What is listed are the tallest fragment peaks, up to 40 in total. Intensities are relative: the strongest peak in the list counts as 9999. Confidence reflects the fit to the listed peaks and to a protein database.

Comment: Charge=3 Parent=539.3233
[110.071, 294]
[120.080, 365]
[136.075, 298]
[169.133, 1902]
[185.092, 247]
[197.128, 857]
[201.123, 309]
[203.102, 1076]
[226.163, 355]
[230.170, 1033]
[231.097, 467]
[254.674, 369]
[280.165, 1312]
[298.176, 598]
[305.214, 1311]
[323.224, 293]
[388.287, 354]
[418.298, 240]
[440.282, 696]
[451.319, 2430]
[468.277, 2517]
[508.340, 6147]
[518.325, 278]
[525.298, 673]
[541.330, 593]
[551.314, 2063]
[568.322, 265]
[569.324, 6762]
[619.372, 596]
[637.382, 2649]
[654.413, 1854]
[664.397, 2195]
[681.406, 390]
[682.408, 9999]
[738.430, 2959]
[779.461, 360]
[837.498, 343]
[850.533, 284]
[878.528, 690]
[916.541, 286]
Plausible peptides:
1) (+304.21)-YTLPVTEGK(+304.21)	firm, 99%
PTMs: a TMTpro tag on the N-terminus and a TMTpro tag on K9 | Theoretical neutral mass: 1614.9478 Da | Precursor mass error: +0.2 ppm | Bonds covered: 8 of 8 | Source protein: Myoferlin (Myof, Q69ZN7) | Position in protein: 691-699 | Observed mass: 1614.948 Da
Explained peaks: 682.408 = b3; 569.324 = b2; 508.340 = y2; 738.430 = y4; 637.382 = y3; 468.277 = b1; 451.319 = y1; 664.397 = b3-H2O; 551.314 = b2-H2O; 169.133 = PV-CO internal; 654.413 = a3; 280.165 = PVT-H2O internal; 305.214 = intact tag; 203.102 = TE-CO internal; 197.128 = PV internal; 440.282 = a1; 878.528 = b5; 298.176 = PVT internal; 619.372 = y3-H2O; 541.330 = a2; 231.097 = TE internal; 254.674 = y2++; 779.461 = b4; 226.163 = y1++; 837.498 = y5; 201.123 = VT internal; 136.075 = immonium Y; 916.541 = y6-H2O; 850.533 = a5

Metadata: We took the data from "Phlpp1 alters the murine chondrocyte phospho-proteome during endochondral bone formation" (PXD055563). The specimen is from Mus musculus. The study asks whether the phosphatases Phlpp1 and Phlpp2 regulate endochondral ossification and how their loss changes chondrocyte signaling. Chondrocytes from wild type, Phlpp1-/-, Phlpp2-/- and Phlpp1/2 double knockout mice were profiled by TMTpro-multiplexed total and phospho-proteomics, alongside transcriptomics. Conditions of this sample: material: chondrocytes; extract: total protein (unenriched); fraction: 10. Protease for the digest: trypsin. What were the spectra measured on? Orbitrap Fusion Lumos.